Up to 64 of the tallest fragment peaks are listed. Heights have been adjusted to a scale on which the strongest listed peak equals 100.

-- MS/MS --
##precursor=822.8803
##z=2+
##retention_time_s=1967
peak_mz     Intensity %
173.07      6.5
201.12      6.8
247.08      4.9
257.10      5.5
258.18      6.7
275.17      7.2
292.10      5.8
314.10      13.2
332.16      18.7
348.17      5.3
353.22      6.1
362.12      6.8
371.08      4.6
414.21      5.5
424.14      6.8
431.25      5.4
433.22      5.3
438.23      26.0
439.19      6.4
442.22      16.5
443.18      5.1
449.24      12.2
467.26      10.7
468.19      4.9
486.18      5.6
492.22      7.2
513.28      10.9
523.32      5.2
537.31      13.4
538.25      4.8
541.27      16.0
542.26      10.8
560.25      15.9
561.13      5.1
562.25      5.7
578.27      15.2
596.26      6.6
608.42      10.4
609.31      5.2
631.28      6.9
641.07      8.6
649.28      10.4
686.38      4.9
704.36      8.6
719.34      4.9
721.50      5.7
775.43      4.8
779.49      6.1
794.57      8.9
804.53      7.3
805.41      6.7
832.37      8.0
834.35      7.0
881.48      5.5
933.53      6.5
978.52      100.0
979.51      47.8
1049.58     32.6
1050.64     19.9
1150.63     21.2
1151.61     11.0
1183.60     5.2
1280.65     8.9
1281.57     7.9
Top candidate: ESDYTAPSWAVYQK
Confidence in the match: 0.99
Mods: none; Elemental formula: C75H105N17O25; Monoisotopic mass: 1643.7468 Da; Cleavages seen: 10 of 13; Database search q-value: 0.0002; Neutral mass: 1643.746 Da
Fragment ions: 275.17 y2 +QK; 438.23 y3 +Y; 537.31 y4 +V; 608.42 y5 +A; 794.57 y6 +W; 881.48 y7 +S; 978.52 y8 +P; 1049.58 y9 +A; 1150.63 y10 +T; 332.16 b3 +ESD; 596.26 b5 +YT; 257.10 y2-H2O; 258.18 y2-NH3; 314.10 b3-H2O; 578.27 b5-H2O; 649.28 b6-H2O; 467.26 a4; 439.19 y3 M+1; 538.25 y4 M+1; 609.31 y5 M+1; 979.51 y8 M+1; 1050.64 y9 M+1; 1151.61 y10 M+1

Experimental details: Recorded for this sample: organism: enrichment culture (Acetobacterium wieringae and Comamonas sp.); material: cells; medium: H2/bicarbonate minimal medium; treatment: no isoprene; time: 10 days. The proteins were cleaved with trypsin. The peptide ions were fragmented by HCD; the mass spectrometer was Orbitrap Fusion Lumos. Fragments were measured at unit resolution, so match them within 0.5 m/z.